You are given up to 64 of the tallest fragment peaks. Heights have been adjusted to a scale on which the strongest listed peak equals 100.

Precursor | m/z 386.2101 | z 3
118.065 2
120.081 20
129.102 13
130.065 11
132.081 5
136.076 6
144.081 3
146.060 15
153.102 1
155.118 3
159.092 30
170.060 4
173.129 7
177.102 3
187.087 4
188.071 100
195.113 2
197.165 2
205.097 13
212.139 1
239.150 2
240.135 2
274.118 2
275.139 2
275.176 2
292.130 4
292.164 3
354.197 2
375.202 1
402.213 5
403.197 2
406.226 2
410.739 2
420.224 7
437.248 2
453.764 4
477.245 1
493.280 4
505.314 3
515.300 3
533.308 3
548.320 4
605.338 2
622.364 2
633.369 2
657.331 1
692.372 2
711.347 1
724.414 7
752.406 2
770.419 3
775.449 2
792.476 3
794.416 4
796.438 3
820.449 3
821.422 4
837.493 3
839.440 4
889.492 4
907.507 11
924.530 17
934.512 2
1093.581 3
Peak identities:
120.081 → imm. F
136.076 → imm. Y
159.092 → imm. W
187.087 → y1-H2O
205.097 → y1
274.118 → internal GFS-H2O
275.139 → b2-NH3
292.130 → internal GFS
292.164 → b2
402.213 → b3-H2O
403.197 → b3-NH3
420.224 → b3
477.245 → internal YQKG
548.320 → b4
605.338 → b5
724.414 → a6
752.406 → b6
821.422 → b7-H2O
839.440 → b7
934.512 → b8-H2O
Assignment: KYQKGFSLW
Est. probability: 99%
Alternatives: none close
Mods: none | Calculated mass: 1155.6077 Da | Error: +0.7 ppm | Share of listed intensity explained: 31% | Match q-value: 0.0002 | Species: Homo sapiens | Order not shown by the fragments: K1-Y2

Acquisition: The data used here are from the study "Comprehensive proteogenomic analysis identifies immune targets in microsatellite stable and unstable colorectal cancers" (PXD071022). The biological material was derived from Homo sapiens. Conditions of this sample: material: primary tumor tissue (large intestine); clinical group: colorectal adenocarcinoma; extract: HLA class I peptides (W6/32 immunoprecipitation). Digestion enzyme: none used. Mass spectrometer used: Orbitrap Ascend.